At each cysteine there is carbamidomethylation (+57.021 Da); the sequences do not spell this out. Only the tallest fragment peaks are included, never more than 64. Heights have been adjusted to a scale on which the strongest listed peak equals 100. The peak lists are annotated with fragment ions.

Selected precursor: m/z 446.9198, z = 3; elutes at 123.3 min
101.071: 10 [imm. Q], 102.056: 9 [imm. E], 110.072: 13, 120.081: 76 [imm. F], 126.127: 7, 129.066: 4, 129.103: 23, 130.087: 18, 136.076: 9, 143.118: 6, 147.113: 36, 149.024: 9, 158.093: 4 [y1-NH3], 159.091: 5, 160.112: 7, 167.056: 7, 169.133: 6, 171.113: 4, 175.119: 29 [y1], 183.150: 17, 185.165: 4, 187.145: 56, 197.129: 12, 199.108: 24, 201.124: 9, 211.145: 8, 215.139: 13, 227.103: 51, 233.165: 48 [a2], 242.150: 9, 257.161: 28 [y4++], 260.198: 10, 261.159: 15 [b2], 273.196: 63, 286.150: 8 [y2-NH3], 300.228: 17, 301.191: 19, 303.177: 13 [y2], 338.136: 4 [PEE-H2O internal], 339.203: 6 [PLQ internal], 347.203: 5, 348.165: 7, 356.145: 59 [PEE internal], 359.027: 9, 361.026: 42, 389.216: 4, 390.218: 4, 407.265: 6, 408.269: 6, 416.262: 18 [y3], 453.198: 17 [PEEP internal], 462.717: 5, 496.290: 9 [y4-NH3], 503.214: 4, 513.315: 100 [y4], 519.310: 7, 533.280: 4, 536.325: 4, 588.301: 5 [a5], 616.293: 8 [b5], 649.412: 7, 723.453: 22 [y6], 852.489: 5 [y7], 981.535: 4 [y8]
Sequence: FLPEEPLPLQR (firm)
Modified residues: none | Chemical formula: C63H99N15O17 | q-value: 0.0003 | Source protein: MICOS complex subunit MIC27 (moma-1, Q21154)

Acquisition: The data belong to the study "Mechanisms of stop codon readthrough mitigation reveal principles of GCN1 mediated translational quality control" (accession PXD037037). Species in the dataset: Caenorhabditis elegans and Homo sapiens. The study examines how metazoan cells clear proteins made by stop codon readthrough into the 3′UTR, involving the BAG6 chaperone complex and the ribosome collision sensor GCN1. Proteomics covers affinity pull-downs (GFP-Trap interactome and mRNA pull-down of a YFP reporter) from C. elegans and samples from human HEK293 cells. Digestion was done with trypsin. The mass spectrometer used was Q Exactive HF, with HCD as the fragmentation method.